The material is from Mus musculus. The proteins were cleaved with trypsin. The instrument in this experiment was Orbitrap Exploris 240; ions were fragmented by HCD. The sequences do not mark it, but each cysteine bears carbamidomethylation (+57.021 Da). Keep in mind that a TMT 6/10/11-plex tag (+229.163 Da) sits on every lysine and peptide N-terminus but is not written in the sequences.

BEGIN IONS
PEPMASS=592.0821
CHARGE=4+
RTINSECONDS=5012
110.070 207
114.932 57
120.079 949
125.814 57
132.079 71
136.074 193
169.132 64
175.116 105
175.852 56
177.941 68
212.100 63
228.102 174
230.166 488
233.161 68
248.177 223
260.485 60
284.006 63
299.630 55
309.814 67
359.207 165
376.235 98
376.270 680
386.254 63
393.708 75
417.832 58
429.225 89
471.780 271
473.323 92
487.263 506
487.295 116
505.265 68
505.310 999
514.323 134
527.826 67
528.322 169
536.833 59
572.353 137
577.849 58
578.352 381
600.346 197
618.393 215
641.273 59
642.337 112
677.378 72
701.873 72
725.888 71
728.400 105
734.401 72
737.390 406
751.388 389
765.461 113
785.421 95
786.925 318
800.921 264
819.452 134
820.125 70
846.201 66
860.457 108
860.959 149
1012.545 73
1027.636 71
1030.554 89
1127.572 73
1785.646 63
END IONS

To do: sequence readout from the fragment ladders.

The neutral mass of the precursor (m/z 592.0821, 4+) is 2364.299 Da.

Reading from the C-terminal end, the y series starts at water plus a proton (19.018):
y1 376.270: +357.252 = K(+229.16)
y2 505.310: +129.040 = E
y3 618.393: +113.083 = L/I
y4 765.461: +147.068 = F
Difference between MH+ and the last y ion: 1599.85 = a gap, left open

b series, read from the N-terminus, starting from a proton (1.007):
b1 359.207: +358.200 = E with the terminal +229.16
b2 487.263: +128.056 = Q
b3 600.346: +113.083 = L/I
b4 728.400: +128.054 = Q
b5 785.421: +57.021 = G
b7 1012.545: +227.124 = a gap consistent with A + R, or L/I + N, or Q + V
b8 1127.572: +115.027 = D

Across the two ladders, b 1127.572 to the complement of y 765.461: 473.28 = a gap, left open

Reading, N- to C-terminus: EQLQG{227.124}D{473.28}FLEK (unresolved stretches are given as masses). I and L are not distinguished.

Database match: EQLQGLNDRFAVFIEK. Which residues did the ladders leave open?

227.124 = LN (calculated 227.127)
473.28 = RFAV (calculated 473.275)
Its calculated mass is 2364.321 Da, and the precursor gives 2364.299.

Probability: 0.99
Interpreted peaks: imm(F) = 120.079, intact tag = 230.166, b1 = 359.207, y1 = 376.270, b2 = 487.263, y2-H2O = 487.295, y2 = 505.310, a3 = 572.353, b3 = 600.346, y3 = 618.393, b9++ = 642.337, y9++ = 677.378, y10-NH3++ = 725.888, b4 = 728.400, y10++ = 734.401, b11++ = 751.388, y4 = 765.461, b5 = 785.421, b12++ = 800.921, y12++ = 819.452, b7 = 1012.545, b8 = 1127.572